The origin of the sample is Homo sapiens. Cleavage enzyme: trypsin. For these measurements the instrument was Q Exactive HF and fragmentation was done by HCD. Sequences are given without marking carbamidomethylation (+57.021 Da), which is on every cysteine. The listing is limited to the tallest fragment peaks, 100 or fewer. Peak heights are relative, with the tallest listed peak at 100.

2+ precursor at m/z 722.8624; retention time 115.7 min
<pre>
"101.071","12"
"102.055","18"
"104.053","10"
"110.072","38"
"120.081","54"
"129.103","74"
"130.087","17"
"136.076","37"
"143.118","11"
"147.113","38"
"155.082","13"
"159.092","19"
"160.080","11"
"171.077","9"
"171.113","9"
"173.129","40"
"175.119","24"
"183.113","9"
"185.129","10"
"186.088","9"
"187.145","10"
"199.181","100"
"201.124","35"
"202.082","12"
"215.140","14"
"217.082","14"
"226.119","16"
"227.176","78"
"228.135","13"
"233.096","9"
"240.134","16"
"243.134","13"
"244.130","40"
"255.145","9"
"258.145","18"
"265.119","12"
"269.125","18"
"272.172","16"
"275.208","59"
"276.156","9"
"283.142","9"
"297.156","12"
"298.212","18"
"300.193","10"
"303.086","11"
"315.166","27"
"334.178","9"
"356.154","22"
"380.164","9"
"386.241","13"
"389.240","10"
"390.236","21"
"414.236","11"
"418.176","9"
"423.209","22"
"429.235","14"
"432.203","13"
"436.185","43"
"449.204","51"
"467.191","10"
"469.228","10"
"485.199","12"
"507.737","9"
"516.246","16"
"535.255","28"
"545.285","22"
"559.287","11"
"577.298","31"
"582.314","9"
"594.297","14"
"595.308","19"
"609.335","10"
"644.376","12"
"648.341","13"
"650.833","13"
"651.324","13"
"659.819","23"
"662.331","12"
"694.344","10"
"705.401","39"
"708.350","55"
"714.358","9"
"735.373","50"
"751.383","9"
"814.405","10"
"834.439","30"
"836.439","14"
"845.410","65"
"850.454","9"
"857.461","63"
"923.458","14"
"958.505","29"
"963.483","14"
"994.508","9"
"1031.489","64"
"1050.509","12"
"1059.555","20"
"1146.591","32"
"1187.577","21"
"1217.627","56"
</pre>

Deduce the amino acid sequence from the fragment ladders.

The precursor ion at m/z 722.8624 carries charge 2+, so its neutral mass is 1443.710 Da.

The y series is read from the C-terminus and starts from water plus a proton (19.018):
y1 175.119: +156.101 = R
y2 272.172: +97.053 = P
y3 432.203: +160.031 = C(+57.02)
y4 545.285: +113.082 = L/I
y5 708.350: +163.065 = Y
y6 845.410: +137.060 = H
y7 1031.489: +186.079 = W
y? 1187.577: +156.088 = a gap consistent with R, or G + V
Step from the last y ion to MH+: 257.14 = a gap consistent with E + K, or R + T

b ladder as read from the N-terminus, with a proton (1.007) as the base:
b? 258.145: +257.138 = a gap consistent with E + K, or R + T
b? 315.166: +57.021 = G
b? 414.236: +99.070 = V

So far the sequence reads {257.138}GVWHYLCPR, with masses in place of the unread parts. L stands for leucine or isoleucine, which have the same mass.

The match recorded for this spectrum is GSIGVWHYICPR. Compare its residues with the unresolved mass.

- GSI: calculated 257.138, observed 257.138
Total: 1443.708 Da calculated, 1443.710 Da from the precursor.

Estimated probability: 0.99
Peak assignments:
175.119: y1
272.172: y2
432.203: y3
545.285: y4
708.350: y5
845.410: y6
423.209: y6++
1031.489: y7
516.246: y7++
1187.577: y9
594.297: y9++
650.833: y10++
694.344: y11++
258.145: b3
315.166: b4
414.236: b5
255.145: y2-NH3
507.737: y7-NH3++
240.134: b3-H2O
297.156: b4-H2O
386.241: a5
110.072: H immonium
136.076: Y immonium
159.092: W immonium
Probably mixed in: MTANSVLEPGNSEVSLVCEK, charge 3, m/z 722.01; its peaks: y1 147.113, b2 233.096, y2 276.156, b4 418.176, y3 436.185, y4 535.255, y5 648.341, y6 735.373, y7 834.439, y8 963.483, y9 1050.509